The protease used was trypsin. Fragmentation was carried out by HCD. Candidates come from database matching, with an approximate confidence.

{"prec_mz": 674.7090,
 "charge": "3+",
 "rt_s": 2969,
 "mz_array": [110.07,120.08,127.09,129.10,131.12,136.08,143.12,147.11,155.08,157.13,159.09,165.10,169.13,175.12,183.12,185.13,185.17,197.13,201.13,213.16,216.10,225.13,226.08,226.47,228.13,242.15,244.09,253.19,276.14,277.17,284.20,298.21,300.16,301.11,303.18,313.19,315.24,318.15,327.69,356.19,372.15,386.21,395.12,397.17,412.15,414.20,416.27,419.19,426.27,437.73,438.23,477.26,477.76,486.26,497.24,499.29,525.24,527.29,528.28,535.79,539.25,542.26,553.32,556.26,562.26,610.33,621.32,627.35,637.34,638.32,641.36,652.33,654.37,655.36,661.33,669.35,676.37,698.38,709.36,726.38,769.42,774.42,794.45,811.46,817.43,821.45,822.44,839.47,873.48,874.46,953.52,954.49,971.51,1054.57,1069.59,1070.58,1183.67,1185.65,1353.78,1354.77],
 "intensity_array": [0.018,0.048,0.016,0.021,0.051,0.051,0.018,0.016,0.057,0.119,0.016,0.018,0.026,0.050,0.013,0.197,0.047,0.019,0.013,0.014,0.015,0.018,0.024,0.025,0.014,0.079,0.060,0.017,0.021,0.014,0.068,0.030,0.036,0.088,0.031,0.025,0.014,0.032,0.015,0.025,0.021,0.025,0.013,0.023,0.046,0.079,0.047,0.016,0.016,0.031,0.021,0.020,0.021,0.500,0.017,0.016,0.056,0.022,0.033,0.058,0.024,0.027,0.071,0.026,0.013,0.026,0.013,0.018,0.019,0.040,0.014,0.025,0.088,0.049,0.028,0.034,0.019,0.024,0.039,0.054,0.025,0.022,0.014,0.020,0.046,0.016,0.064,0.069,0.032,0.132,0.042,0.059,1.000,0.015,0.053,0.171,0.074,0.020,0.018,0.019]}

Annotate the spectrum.
175.12 -> y1+ +R; 303.18 -> y2+ +Q; 416.27 -> y3+ +L; 553.32 -> y4+ +H; 277.17 -> y4++; 654.37 -> y5+ +T; 327.69 -> y5++; 817.43 -> y6+ +Y; 874.46 -> y7+ +G; 437.73 -> y7++; 971.51 -> y8+ +P; 486.26 -> y8++; 1070.58 -> y9+ +V; 535.79 -> y9++; 1183.67 -> y10+ +I; 185.13 -> b2+ +LA; 298.21 -> b3+ +L; 426.27 -> b4+ +Q; 726.38 -> b7+ +NEG; 839.47 -> b8+ +L; 954.49 -> y8-NH3+; 477.26 -> y8-H2O++; 652.33 -> b6-NH3+; 709.36 -> b7-NH3+; 822.44 -> b8-NH3+; 157.13 -> a2+; 698.38 -> a7+; 127.09 -> internal PG-CO; 155.08 -> internal PG; 169.13 -> internal VP-CO; 185.17 -> internal IV-CO; 197.13 -> internal VP; 213.16 -> internal IV; 216.10 -> internal NE-CO; 226.08 -> internal NE-H2O; 242.15 -> internal LQ; 244.09 -> internal NE; 284.20 -> internal GLI; 300.16 -> internal EGL; 301.11 -> internal NEG; 313.19 -> internal ALQ; 318.15 -> internal PGY; 356.19 -> internal LQN; 372.15 -> internal QNE; 414.20 -> internal NEGL; 419.19 -> internal PGYT; 110.07 -> immonium H; 136.08 -> immonium Y; 477.76 -> y8-H2O++ iso1

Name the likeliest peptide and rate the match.
LALQNEGLIVPGYTHLQR
Estimated confidence: 0.99

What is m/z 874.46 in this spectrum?
m/z 874.46 corresponds to y7+, i.e. the last 7 residues (GYTHLQR), charge 1+.

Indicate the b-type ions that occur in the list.
b2, b3, b4, b7 and b8.

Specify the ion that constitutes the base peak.
The peak at m/z 971.51 is y8+: the last 8 residues (PGYTHLQR), charge 1+.

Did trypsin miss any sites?
Zero.